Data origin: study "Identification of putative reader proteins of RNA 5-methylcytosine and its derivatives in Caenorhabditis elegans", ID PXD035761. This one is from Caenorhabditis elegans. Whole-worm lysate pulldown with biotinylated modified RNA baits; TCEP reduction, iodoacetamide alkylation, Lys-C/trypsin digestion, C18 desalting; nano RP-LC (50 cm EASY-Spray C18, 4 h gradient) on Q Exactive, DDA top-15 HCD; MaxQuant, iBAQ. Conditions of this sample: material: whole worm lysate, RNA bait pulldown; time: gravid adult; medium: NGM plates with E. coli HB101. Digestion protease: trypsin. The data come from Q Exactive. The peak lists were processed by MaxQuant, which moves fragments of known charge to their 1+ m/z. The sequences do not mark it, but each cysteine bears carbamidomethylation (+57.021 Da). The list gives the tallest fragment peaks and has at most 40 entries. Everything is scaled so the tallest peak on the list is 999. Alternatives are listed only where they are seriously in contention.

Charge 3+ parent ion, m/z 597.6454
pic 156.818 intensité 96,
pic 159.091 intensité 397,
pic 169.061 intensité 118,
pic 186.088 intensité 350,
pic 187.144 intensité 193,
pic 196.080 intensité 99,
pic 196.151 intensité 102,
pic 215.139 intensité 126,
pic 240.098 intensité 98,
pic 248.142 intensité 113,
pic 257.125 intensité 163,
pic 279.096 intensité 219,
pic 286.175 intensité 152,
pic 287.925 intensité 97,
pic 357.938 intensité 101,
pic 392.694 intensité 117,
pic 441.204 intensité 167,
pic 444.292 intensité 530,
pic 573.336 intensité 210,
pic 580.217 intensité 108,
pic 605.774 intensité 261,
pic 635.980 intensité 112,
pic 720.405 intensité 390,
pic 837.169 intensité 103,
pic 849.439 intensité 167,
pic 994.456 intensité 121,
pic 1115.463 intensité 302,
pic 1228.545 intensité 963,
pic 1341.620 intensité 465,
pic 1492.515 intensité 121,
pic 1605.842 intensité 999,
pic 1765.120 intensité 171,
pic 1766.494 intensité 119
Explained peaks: 444.292 -> y4, 573.336 -> y5, 720.405 -> y6, 849.439 -> y7, 1605.842 -> y14, 186.088 -> b2, 257.125 -> b3, 169.061 -> b2-NH3, 240.098 -> b3-NH3
Top hit: ANAAMRDVLEFEGVLR
Match confidence: probable
Next best: none found
Formula: C77H127N23O24S | Calculated mass: 1789.9145 Da | Bond coverage: 6 of 15 | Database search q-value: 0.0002 | Neutral mass: 1789.914 Da